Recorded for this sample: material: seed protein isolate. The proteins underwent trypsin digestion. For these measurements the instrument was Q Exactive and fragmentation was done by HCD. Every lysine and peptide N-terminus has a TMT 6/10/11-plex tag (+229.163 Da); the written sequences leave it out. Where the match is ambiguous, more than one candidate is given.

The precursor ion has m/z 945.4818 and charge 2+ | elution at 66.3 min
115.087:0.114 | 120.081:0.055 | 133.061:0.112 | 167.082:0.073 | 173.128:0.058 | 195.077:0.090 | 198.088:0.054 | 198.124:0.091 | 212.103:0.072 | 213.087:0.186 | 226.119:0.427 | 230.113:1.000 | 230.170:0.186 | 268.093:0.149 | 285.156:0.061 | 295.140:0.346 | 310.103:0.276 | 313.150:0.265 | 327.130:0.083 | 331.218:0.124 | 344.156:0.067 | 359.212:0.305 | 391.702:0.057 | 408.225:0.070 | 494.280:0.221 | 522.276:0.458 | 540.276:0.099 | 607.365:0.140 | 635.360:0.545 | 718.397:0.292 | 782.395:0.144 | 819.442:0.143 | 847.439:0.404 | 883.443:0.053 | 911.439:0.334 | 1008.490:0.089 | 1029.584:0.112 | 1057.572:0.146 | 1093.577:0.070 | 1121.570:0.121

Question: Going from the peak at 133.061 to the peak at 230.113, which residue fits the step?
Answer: The residue matching the gap of 97.052 is proline (P), residue mass 97.053.

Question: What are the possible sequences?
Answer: {"EYLM(ox)EPLPQSINPN": "almost certain"}

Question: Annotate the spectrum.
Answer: y1 = 133.061 | y2 = 230.113 | y3 = 344.156 | b1 = 359.212 | b2 = 522.276 | b3 = 635.360 | b4 = 782.395 | b5 = 911.439 | b6 = 1008.490 | b7 = 1121.570 | y2-H2O = 212.103 | y2-NH3 = 213.087 | y3-NH3 = 327.130 | b4-CH4SO = 718.397 | b5-CH4SO = 847.439 | b7-CH4SO = 1057.572 | a1 = 331.218 | a2 = 494.280 | a3 = 607.365 | a5 = 883.443 | a7 = 1093.577 | internal-PQ-CO = 198.124 | internal-PQ = 226.119 | internal-PQS-H2O = 295.140 | internal-PQS = 313.150 | internal-PQSIN = 540.276 | tag ion = 230.170

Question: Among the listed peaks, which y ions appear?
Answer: y1, y2 and y3.

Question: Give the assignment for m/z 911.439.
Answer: It is b5 at m/z 911.439: the first 5 residues (EYLME), charge 1+.

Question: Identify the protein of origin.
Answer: NADPH-dependent aldehyde reductase 1 (KIW84_040221, A0A9D4X4R2, Pisum sativum), residues 20 to 33.